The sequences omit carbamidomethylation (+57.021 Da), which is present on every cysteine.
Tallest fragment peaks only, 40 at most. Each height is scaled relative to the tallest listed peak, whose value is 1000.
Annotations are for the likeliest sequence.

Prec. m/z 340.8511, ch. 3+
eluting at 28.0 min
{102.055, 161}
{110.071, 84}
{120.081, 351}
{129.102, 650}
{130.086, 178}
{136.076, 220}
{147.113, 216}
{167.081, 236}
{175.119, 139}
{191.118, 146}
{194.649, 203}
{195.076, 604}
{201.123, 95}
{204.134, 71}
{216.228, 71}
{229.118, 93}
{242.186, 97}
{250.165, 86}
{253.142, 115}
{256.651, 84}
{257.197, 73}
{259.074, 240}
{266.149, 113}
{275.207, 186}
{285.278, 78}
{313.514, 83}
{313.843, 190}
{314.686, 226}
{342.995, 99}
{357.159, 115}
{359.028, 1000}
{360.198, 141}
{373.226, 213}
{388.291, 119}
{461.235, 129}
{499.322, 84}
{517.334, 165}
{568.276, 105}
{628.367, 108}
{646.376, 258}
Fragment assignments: y1 +K = 147.113 | y2 +K = 275.207 | y3 +L = 388.291 | y3 2+ = 194.649 | y4 +E = 517.334 | y5 +E = 646.376 | y6 2+ +V = 373.226 | y1-H2O = 129.102 | y1-NH3 = 130.086 | y2-H2O = 257.197 | y4-H2O = 499.322 | y4-H2O 2+ = 250.165 | y5-H2O = 628.367 | y5-H2O 2+ = 314.686 | b2-NH3 = 259.074 | b3-H2O = 357.159 | imm. E = 102.055
Plausible peptides:
* QM(+15.99)VEELKK, confident, 99%
Mods: oxidation on M2
Chemical formula: C43H77N11O15S
Theoretical neutral mass: 1019.5321 Da
Precursor error: -0.6 ppm
Matched intensity: 43%
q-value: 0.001
Order not shown by the fragments: Q1-M2

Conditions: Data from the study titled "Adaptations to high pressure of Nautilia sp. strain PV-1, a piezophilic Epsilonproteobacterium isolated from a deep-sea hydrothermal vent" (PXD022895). Organism(s): Nautilia sp. PV-1. Experimental condition: strain: PV-1; material: cells; genome: NZ_CP026530. The peptides come from proteins digested with trypsin. Recorded on Q Exactive HF.